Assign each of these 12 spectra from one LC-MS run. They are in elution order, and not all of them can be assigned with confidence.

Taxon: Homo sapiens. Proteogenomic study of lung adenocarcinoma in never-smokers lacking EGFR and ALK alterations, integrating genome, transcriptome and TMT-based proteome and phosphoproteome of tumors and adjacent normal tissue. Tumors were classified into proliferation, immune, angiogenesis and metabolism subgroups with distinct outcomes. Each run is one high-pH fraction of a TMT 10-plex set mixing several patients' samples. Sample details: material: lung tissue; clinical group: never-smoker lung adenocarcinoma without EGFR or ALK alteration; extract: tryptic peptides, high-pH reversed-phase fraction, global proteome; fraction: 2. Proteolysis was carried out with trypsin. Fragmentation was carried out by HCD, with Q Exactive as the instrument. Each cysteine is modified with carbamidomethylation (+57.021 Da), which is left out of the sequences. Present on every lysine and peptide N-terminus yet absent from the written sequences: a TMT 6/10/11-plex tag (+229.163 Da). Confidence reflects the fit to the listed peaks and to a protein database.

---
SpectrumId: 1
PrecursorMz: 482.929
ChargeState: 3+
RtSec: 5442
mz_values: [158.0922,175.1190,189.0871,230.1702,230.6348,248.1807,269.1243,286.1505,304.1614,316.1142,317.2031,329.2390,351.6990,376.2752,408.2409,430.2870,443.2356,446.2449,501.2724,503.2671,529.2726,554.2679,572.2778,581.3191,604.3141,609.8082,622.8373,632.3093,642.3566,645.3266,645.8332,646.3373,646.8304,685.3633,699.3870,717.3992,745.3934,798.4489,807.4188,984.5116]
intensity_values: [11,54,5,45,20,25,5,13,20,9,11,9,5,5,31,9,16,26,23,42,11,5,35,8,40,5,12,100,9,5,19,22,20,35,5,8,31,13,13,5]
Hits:
1. SEGELLERER [high]
Protein's organism: Homo sapiens; Order not fixed by the main ion series: L6-E7
Fragment ions: 632.31 b4 | 175.12 y1 | 230.17 intact tag | 503.27 b3 | 604.31 a4 | 685.36 y5-17 | 572.28 y4-17 | 745.39 b5 | 408.24 y6^2+ | 446.24 b2 | 501.27 y8^2+ | 230.63 y3^2+ | 304.16 y2 | 443.24 y3-17 | 798.45 y6-17 | 286.15 y2-18 | 317.20 b1 | 158.09 y1-17 | 316.11 EGE internal | 717.40 a5 | 351.70 y5^2+ | 984.51 y8-17

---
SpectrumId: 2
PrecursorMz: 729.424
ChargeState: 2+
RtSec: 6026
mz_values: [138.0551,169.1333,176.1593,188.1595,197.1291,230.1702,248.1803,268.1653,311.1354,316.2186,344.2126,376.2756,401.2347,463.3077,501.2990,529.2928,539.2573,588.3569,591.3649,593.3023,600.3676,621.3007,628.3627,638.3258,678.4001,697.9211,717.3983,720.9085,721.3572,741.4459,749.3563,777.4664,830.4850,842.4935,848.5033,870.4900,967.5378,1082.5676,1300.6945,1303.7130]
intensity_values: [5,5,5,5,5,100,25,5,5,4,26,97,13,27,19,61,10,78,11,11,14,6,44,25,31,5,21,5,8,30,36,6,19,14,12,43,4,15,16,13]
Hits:
1. NGQVIEPDK [high]
Protein's organism: Homo sapiens; Order not fixed by the main ion series: none
Fragment ions: 230.17 intact tag | 376.28 y1 | 588.36 y3 | 529.29 b3 | 628.36 b4 | 870.49 b6 | 741.45 b5 | 344.21 b1 | 717.40 y4 | 830.49 y5 | 501.30 a3 | 1082.57 b8 | 842.49 a6 | 600.37 a4 | 401.23 b2 | 720.91 prec-17^2+ | 316.22 a1 | 967.54 b7

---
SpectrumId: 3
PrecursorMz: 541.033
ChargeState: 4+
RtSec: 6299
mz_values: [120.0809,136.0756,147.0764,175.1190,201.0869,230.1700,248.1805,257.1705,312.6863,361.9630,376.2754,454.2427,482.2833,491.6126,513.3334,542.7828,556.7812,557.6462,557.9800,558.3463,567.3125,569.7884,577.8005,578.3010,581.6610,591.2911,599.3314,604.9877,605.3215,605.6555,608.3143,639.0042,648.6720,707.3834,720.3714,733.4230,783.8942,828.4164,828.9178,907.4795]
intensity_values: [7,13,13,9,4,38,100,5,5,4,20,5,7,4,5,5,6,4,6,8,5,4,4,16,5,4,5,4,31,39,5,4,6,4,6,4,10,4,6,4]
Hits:
1. TLNPHYNHTFVYNGVR [fairly high]
Protein's organism: Homo sapiens; Order not fixed by the main ion series: T1-N3, P4-F10, Y12-V15
Fragment ions: 230.17 intact tag | 136.08 immonium Y | 175.12 y1 | 558.35 b3 | 120.08 immonium F | 608.31 y5 | 591.29 y5-17 | 707.38 y6

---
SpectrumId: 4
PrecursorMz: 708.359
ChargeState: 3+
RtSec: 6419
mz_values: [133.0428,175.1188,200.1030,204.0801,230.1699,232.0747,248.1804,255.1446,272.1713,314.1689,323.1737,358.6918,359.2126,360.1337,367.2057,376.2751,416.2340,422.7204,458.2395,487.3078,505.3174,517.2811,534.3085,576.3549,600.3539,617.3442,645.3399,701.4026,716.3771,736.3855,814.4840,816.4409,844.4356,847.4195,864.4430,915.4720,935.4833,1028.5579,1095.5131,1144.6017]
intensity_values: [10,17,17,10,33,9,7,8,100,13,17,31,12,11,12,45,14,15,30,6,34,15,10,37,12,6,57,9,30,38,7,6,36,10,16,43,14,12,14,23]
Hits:
1. ADTQAQALCAQCAEK [high]
Protein's organism: Homo sapiens; Order not fixed by the main ion series: A1-D2
Fragment ions: 645.34 b4 | 376.28 y1 | 915.47 b7 | 736.39 y4 | 576.35 y3 | 844.44 b6 | 505.32 y2 | 230.17 intact tag | 716.38 b5 | 200.10 QA internal | 864.44 y5 | 517.28 b3 | 416.23 b2 | 1095.51 y7 | 935.48 y6 | 1028.56 b8 | 360.13 CAQ internal | 133.04 immonium C(cam) | 204.08 CA-28 internal | 847.42 y5-17 | 232.07 CA internal | 816.44 a6 | 487.31 y2-18 | 617.34 a4

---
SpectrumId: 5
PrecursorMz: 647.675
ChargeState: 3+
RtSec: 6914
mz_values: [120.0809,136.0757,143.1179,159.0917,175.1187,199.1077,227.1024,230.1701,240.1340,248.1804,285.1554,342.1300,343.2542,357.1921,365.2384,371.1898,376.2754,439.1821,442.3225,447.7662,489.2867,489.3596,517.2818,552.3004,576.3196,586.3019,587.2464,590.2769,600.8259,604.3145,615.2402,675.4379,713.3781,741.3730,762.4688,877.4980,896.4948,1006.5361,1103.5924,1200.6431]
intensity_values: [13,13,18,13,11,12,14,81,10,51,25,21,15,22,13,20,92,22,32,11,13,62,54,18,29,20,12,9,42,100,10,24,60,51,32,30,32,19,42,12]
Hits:
1. GTESHPPEDSWLK [high]
Protein's organism: Homo sapiens; Order not fixed by the main ion series: G1-E3
Fragment ions: 604.31 b4 | 376.28 y1 | 230.17 intact tag | 489.36 y2 | 713.38 a5 | 517.28 b3 | 741.37 b5 | 600.83 y8^2+ | 1103.59 y7 | 762.47 y4 | 877.50 y5 | 576.32 a4 | 675.44 y3 | 439.18 PPED internal | 342.13 PED internal | 586.30 b4-18 | 371.19 b5^2+ | 1006.54 y6 | 552.30 y7^2+ | 227.10 PE internal | 159.09 immonium W | 489.29 a3 | 199.11 PE-28 internal | 1200.64 y8 | 615.24 PEDSW internal | 590.28 b9^2+

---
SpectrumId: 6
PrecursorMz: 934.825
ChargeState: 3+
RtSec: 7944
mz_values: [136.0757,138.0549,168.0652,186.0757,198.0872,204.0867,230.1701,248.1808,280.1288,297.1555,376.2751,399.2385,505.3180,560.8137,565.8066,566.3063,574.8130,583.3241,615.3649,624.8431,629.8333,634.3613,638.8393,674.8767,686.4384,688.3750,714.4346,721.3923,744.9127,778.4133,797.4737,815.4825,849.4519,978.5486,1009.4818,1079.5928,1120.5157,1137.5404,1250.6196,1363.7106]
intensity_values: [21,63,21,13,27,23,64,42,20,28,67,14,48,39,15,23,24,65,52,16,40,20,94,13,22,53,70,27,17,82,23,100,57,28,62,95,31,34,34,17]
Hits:
1. TLGNVTYM(ox)SQVLIQCAGSEEK [fairly high]
Protein's organism: Homo sapiens; Order not fixed by the main ion series: T1-N4, M8-V11
Fragment ions: 815.48 b6 | 778.41 y5 | 714.43 b5 | 376.28 y1 | 230.17 intact tag | 1009.48 y7 | 849.45 y6 | 615.36 b4 | 505.32 y2 | 1250.62 y9 | 1137.54 y8 | 1120.52 y8-17 | 978.55 b7 | 721.39 y4 | 797.47 b6-18 | 686.44 a5 | 136.08 immonium Y | 634.36 y3 | 1363.71 y10

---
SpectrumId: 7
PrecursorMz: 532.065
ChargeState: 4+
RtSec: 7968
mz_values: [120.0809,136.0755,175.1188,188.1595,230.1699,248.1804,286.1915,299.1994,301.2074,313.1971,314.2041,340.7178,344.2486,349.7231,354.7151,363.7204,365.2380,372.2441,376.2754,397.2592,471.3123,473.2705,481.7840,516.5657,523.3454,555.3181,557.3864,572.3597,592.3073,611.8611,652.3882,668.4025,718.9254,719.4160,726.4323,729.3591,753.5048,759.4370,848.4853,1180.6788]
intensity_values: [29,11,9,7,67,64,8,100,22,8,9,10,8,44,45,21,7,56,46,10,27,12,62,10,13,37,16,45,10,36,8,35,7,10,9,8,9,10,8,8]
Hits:
1. AAVM(ox)ATLLFPGREFK [fairly high]
Protein's organism: Homo sapiens; Order not fixed by the main ion series: M4-A5, P10-R12
Fragment ions: 230.17 intact tag | 481.78 y6^2+ | 372.24 b2 | 376.28 y1 | 555.32 y7^2+ | 611.86 y8^2+ | 668.40 y9^2+ | 120.08 immonium F | 471.31 b3 | 301.21 b1 | 523.35 y2 | 473.27 y6-17^2+ | 726.43 b6-64 | 652.39 y3 | 344.25 a2 | 848.49 y5-17 | 718.93 y10^2+

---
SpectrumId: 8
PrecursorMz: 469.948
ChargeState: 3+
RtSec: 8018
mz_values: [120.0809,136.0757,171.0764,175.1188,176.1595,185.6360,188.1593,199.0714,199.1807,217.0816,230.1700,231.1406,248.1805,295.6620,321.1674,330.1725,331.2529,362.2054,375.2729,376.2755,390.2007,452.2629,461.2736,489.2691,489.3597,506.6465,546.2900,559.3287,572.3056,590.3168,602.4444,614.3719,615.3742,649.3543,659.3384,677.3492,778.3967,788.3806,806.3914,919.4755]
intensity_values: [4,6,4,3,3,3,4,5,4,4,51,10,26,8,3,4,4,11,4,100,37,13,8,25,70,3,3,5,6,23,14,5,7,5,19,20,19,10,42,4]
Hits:
1. CVTSELLK [high]
Protein's organism: Homo sapiens; Order not fixed by the main ion series: none
Fragment ions: 376.28 y1 | 489.36 y2 | 230.17 intact tag | 806.39 b5 | 390.20 b1 | 489.27 b2 | 590.32 b3 | 677.35 b4 | 659.34 b4-18 | 778.40 a5 | 602.44 y3 | 362.21 a1 | 788.38 b5-18 | 461.27 a2 | 572.31 b3-18 | 649.35 a4 | 199.07 SE-18 internal | 919.48 b6 | 217.08 SE internal

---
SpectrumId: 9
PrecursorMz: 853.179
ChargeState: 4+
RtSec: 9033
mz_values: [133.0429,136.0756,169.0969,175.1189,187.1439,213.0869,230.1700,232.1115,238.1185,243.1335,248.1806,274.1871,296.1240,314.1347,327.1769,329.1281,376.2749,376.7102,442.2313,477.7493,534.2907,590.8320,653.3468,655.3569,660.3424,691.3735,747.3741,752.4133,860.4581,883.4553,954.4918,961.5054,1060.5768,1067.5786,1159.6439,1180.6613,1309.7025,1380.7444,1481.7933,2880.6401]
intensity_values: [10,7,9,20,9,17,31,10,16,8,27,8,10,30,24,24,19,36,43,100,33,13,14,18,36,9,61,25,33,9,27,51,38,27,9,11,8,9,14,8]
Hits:
1. M(ox)GMEAVM(ox)ALLEATPDTPACVVTLSGNQSVR [very low]
2. M(ox)GM(ox)EAVMALLEATPDTPACVVTLSGNQSVR [very low]
3. MGM(ox)EAVM(ox)ALLEATPDTPACVVTLSGNQSVR [very low]
Protein's organism: Homo sapiens
Fragment ions under the best match: 747.37 y7 | 961.51 y9 | 1060.58 y10 | 660.34 y6 | 860.46 y8 | 230.17 intact tag | 314.13 TPD internal | 329.13 PAC internal | 175.12 y1 | 133.04 immonium C(cam) | 296.12 TPD-18 internal | 1159.64 y11 | 274.19 y2

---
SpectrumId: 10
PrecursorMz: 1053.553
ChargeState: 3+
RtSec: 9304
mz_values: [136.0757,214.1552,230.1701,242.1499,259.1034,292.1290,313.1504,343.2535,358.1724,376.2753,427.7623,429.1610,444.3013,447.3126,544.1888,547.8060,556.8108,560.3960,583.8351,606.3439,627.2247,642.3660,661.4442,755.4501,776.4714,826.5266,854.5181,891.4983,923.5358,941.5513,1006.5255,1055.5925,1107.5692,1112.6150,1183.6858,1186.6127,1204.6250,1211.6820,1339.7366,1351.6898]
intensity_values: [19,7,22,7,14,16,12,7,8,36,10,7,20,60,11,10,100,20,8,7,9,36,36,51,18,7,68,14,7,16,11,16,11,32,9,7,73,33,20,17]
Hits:
1. LM(ox)SELVSNGVQIYQFPTDDDTIAK [fairly high]
Protein's organism: Homo sapiens; Order not fixed by the main ion series: M2-Q14
Fragment ions: 1204.63 y9 | 854.52 b6-64 | 447.31 y2 | 755.45 b5-64 | 376.28 y1 | 642.37 b4-64 | 661.44 y4 | 1211.68 b10-64 | 1112.62 b9-64 | 230.17 intact tag | 1339.74 b11-64 | 560.40 y3 | 136.08 immonium Y | 776.47 y5 | 1351.69 y10 | 941.55 b7-64 | 1055.59 b8-64 | 891.50 y6 | 259.10 SNG internal | 1107.57 y8 | 1006.53 y7 | 544.19 PTDDD internal | 358.17 VSNG internal | 429.16 PTDD internal | 343.25 b1 | 1186.61 y9-18

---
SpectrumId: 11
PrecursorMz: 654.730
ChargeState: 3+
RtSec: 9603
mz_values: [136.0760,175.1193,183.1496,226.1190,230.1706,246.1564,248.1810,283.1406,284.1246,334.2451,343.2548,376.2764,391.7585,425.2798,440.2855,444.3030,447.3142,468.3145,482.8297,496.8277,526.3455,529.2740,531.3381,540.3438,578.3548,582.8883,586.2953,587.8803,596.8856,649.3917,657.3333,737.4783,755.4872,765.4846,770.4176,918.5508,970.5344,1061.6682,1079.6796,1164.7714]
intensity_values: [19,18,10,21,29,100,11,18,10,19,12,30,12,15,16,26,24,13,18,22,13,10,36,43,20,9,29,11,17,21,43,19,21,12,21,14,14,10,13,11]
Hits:
1. RVPLSPLSLLAGPADAR [high]
Protein's organism: Homo sapiens; Order not fixed by the main ion series: R1-S5, P13-D15
Fragment ions: 246.16 y2 | 657.33 y7 | 540.34 b8^2+ | 531.34 b8-18^2+ | 230.17 intact tag | 586.30 y6 | 496.83 b7^2+ | 770.42 y8 | 226.12 AGP internal | 175.12 y1 | 596.89 b9^2+ | 440.29 b6^2+ | 970.53 y10 | 468.31 b2-17 | 1079.68 b8 | 765.48 b5-17 | 391.76 b5^2+ | 587.88 b9-18^2+ | 284.12 PAD internal | 529.27 y5 | 1061.67 b8-18

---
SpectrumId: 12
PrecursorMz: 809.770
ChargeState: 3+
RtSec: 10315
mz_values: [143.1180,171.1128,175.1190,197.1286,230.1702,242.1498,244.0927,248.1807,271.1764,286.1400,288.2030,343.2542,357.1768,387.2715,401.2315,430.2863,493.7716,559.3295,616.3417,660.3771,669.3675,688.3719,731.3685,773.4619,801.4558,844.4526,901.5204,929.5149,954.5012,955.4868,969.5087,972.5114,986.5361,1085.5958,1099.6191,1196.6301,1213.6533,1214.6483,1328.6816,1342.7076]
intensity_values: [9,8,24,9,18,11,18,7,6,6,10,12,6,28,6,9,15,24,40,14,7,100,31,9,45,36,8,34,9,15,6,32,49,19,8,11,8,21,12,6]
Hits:
1. LSEELQGLDQLQLDNDVLR [high]
Protein's organism: Homo sapiens; Order not fixed by the main ion series: N15-D16
Fragment ions: 688.37 b4 | 986.54 b7 | 801.46 b5 | 616.34 y5 | 844.45 y7 | 929.51 b6 | 972.51 y8 | 731.37 y6 | 387.27 y3 | 559.33 b3 | 175.12 y1 | 1214.65 b9 | 1085.60 y9 | 244.09 DQ internal | 230.17 intact tag | 955.49 y8-17 | 660.38 a4 | 343.25 b1 | 1328.68 y11 | 1196.63 b9-18 | 242.15 LQ internal | 288.20 y2 | 773.46 a5 | 430.29 b2 | 143.12 GL-28 internal | 954.50 y8-18 | 1099.62 b8 | 171.11 GL internal | 1213.65 y10 | 901.52 a6 | 1342.71 b10 | 271.18 y2-17 | 286.14 GLD internal | 969.51 b7-17 | 357.18 LDQ internal